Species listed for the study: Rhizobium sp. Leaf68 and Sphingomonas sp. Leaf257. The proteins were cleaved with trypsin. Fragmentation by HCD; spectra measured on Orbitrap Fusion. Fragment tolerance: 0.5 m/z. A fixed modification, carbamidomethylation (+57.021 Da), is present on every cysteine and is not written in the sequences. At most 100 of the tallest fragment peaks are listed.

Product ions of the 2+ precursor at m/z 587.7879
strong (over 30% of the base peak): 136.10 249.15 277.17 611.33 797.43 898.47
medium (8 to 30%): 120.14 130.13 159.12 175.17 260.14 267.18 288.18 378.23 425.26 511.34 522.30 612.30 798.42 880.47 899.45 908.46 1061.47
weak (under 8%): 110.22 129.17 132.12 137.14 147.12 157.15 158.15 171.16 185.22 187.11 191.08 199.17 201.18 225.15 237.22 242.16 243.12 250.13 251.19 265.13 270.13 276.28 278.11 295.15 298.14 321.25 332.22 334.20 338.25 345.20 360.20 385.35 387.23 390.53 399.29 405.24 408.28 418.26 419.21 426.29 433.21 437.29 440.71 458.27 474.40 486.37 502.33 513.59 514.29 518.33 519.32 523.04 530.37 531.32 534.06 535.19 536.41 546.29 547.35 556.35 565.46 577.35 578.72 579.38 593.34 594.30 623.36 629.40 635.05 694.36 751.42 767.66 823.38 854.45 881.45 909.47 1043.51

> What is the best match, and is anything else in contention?
LYTWWSYR
ID confidence: confident, 99%

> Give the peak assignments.
175.17: y1; 338.25: y2; 425.26: y3; 611.33: y4; 797.43: y5; 898.47: y6; 1061.47: y7; 277.17: b2; 378.23: b3; 157.15: y1-H2O; 593.34: y4-H2O; 594.30: y4-NH3; 880.47: y6-H2O; 1043.51: y7-H2O; 522.30: y7-H2O²⁺; 260.14: b2-NH3; 360.20: b3-H2O; 546.29: b4-H2O; 249.15: a2; 136.10: immonium Y; 159.12: immonium W; 426.29: y3+i; 547.35: b4-H2O+i; 612.30: y4+i; 798.42: y5+i; 899.45: y6+i

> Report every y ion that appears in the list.
y1, y2, y3, y4, y5, y6 and y7.

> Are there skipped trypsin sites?
No, none.

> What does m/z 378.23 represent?
The peak at m/z 378.23 belongs to b3, i.e. the first 3 residues (LYT), charge 1+.

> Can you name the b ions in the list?
b2 and b3.